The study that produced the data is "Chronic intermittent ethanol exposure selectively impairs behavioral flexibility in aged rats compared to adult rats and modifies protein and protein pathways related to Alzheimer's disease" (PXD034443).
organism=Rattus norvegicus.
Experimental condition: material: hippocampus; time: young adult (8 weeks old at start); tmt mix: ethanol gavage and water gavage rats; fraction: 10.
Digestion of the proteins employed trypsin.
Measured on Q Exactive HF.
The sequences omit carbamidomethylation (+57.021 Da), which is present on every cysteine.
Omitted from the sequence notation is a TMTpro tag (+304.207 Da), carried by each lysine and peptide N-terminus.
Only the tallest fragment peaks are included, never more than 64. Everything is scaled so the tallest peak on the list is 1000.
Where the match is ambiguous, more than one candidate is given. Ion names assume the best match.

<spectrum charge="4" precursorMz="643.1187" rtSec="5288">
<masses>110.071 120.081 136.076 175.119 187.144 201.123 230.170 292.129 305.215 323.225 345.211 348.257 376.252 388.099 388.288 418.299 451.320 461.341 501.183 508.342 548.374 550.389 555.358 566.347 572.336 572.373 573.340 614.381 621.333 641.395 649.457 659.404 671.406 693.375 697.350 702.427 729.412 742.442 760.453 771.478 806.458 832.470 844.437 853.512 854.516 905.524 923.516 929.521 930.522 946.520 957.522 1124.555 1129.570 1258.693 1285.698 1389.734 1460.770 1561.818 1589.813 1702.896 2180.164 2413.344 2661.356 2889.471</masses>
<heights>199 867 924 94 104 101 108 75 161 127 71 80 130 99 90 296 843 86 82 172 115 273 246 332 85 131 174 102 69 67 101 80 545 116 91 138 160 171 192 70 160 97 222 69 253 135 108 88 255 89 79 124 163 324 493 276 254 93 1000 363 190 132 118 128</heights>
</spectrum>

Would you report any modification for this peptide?
No reportable modification.

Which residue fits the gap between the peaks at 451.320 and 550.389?
The observed gap, 99.069, agrees with the residue mass of valine (V), 99.068.

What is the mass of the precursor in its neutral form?
Applying (m/z − 1.00728) × 4 yields 2568.446 Da.

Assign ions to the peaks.
y1 451.320, y2 550.389, y3 649.457, b5 1258.693, b6 1389.734, b7 1460.770, b8 1589.813, b9 1702.896, b5-NH3(2+) 621.333, a8 1561.818, imm(F) 120.081, imm(Y) 136.076, tag ion 305.215

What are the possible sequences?
EKYDNMAELFAVVK, probability 0.99

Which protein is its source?
Vacuolar protein sorting-associated protein 28 homolog (Vps28, B5DEN9), residues 41 to 54 (other genes whose proteins hold it: 1).

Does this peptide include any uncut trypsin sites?
Yes; the enzyme missed 1, after K2.

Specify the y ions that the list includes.
y1, y2 and y3.

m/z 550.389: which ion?
Peak at m/z 550.389, assigned y2: the last 2 residues (VK), charge 1+.